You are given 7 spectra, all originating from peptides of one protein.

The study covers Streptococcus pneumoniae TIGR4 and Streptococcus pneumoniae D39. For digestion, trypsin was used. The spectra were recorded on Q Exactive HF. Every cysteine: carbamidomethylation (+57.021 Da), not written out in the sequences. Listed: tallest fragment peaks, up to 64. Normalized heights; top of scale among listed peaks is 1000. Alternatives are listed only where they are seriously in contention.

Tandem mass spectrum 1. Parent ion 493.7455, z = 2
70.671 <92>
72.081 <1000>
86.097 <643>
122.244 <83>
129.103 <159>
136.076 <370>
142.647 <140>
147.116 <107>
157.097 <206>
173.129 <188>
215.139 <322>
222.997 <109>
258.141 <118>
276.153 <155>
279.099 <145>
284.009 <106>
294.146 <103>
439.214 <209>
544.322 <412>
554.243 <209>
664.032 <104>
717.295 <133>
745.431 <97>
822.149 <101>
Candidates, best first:
1. VGLYDYEK, probability 0.99
Annotation: 276.15 = y(2) +EK, 439.21 = y(3) +Y, 554.24 = y(4) +D, 717.30 = y(5) +Y, 157.10 = b(2) +VG, 258.14 = y(2)-H2O, 129.10 = a(2), 72.08 = V immonium, 86.10 = L/I immonium, 136.08 = Y immonium

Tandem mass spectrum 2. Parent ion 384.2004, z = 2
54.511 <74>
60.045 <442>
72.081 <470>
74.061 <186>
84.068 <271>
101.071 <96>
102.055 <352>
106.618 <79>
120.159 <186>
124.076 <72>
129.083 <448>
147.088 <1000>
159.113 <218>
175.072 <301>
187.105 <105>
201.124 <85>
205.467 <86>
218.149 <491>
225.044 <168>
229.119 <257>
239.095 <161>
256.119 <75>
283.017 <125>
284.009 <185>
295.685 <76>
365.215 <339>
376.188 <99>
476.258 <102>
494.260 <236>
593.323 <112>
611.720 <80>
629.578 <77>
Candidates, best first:
1. SSVEFAK, probability 0.99
Annotation: 218.15 = y(2) +AK, 365.22 = y(3) +F, 494.26 = y(4) +E, 593.32 = y(5) +V, 175.07 = b(2) +SS, 201.12 = y(2)-NH3, 476.26 = y(4)-H2O, 60.05 = a(1), 376.19 = VEF internal, 72.08 = V immonium, 102.06 = E immonium

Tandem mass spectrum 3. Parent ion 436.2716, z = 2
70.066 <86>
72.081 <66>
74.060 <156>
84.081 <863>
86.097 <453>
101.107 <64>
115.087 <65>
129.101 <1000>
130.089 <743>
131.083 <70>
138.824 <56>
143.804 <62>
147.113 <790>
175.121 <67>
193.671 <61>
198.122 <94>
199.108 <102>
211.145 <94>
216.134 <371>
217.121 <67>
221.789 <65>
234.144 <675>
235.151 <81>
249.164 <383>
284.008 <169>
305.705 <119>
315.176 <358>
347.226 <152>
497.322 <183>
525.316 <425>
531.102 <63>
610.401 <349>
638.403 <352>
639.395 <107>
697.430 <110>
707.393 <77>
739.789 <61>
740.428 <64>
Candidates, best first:
1. TGRPILSK, probability 0.98
Annotation: 147.11 = y(1) +K, 234.14 = y(2) +S, 347.23 = y(3) +L, 315.18 = b(3) +TGR, 525.32 = b(5) +PI, 638.40 = b(6) +L, 129.10 = y(1)-H2O, 216.13 = y(2)-H2O, 217.12 = y(2)-NH3, 74.06 = a(1), 131.08 = a(2), 497.32 = a(5), 610.40 = a(6), 211.15 = PI internal, 70.07 = P immonium, 84.08 = K-NH3 immonium, 86.10 = L/I immonium, 101.11 = K immonium

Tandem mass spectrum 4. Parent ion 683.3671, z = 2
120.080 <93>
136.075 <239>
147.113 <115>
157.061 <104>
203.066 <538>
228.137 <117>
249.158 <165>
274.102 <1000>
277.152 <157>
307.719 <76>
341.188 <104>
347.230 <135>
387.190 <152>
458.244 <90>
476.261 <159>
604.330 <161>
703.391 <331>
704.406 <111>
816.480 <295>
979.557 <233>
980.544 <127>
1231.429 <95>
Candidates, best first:
1. SDALYLVQESIK, probability 0.99
Annotation: 147.11 = y(1) +K, 347.23 = y(3) +SI, 604.33 = y(5) +QE, 703.39 = y(6) +V, 816.48 = y(7) +L, 979.56 = y(8) +Y, 203.07 = b(2) +SD, 274.10 = b(3) +A, 387.19 = b(4) +L, 136.08 = Y immonium

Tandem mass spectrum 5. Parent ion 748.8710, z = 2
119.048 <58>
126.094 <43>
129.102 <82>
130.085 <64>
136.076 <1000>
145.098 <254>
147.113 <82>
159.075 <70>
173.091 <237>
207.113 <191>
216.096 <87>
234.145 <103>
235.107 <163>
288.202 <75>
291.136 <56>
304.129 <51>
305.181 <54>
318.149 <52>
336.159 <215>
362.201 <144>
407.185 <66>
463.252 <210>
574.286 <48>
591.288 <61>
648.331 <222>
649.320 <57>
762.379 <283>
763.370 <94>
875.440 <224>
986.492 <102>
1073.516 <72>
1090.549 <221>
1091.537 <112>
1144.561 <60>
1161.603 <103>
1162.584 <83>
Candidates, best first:
1. TAYASQLNGQTGASK, probability 0.99
Annotation: 147.11 = y(1) +K, 234.15 = y(2) +S, 305.18 = y(3) +A, 362.20 = y(4) +G, 463.25 = y(5) +T, 648.33 = y(7) +GQ, 762.38 = y(8) +N, 1090.55 = y(11) +SQL, 1161.60 = y(12) +A, 173.09 = b(2) +TA, 336.16 = b(3) +Y, 407.19 = b(4) +A, 129.10 = y(1)-H2O, 130.09 = y(1)-NH3, 574.29 = y(6)-NH3, 986.49 = y(10)-NH3, 1073.52 = y(11)-NH3, 1144.56 = y(12)-NH3, 318.15 = b(3)-H2O, 145.10 = a(2), 159.08 = AS internal, 207.11 = AY-CO internal, 216.10 = SQ internal, 235.11 = AY internal, 136.08 = Y immonium

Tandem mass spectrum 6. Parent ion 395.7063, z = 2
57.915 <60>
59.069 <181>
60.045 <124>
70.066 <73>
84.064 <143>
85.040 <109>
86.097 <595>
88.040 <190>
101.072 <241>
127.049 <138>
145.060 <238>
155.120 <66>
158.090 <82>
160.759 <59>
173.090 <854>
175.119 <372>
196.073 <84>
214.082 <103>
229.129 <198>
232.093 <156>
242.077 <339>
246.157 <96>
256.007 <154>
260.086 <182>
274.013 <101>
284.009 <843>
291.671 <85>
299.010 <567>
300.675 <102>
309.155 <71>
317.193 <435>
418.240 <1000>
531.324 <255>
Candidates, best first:
1. DGSLTAAR, probability 0.99
Annotation: 175.12 = y(1) +R, 246.16 = y(2) +A, 317.19 = y(3) +A, 418.24 = y(4) +T, 531.32 = y(5) +L, 260.09 = b(3) +DGS, 158.09 = y(1)-NH3, 229.13 = y(2)-NH3, 300.68 = y(6)-H2O++, 242.08 = b(3)-H2O, 88.04 = a(1), 145.06 = a(2), 232.09 = a(3), 173.09 = TA internal, 60.05 = S immonium, 86.10 = L/I immonium

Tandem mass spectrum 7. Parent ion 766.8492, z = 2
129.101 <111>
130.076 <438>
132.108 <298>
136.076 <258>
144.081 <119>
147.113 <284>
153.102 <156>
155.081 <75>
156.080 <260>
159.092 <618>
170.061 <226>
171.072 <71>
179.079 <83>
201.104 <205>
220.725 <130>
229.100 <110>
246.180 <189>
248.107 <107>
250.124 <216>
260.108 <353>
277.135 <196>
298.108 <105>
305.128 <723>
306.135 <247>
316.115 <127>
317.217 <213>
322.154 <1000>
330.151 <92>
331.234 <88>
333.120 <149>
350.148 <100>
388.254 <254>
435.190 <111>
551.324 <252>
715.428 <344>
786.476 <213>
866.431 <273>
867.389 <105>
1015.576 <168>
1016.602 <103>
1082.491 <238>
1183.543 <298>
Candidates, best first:
1. WYTSEGEEYAAVK, probability 0.99
Annotation: 147.11 = y(1) +K, 246.18 = y(2) +V, 317.22 = y(3) +A, 388.25 = y(4) +A, 866.43 = y(8), 1082.49 = y(10) +SE, 1183.54 = y(11) +T, 350.15 = b(2) +WY, 129.10 = y(1)-H2O, 322.15 = a(2), 316.12 = EGE internal, 136.08 = Y immonium, 159.09 = W immonium

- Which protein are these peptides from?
  Oligopeptide-binding protein AliA (aliA, P35592, Streptococcus pneumoniae).

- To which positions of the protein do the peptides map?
  WYTSEGEEYAAVK (104-116), SDALYLVQESIK (132-143), SSVEFAK (228-234), DGSLTAAR (268-275), TAYASQLNGQTGASK (349-363), VGLYDYEK (543-550), TGRPILSK (589-596).

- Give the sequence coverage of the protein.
  Covered: 71 of 660 residues = 11%.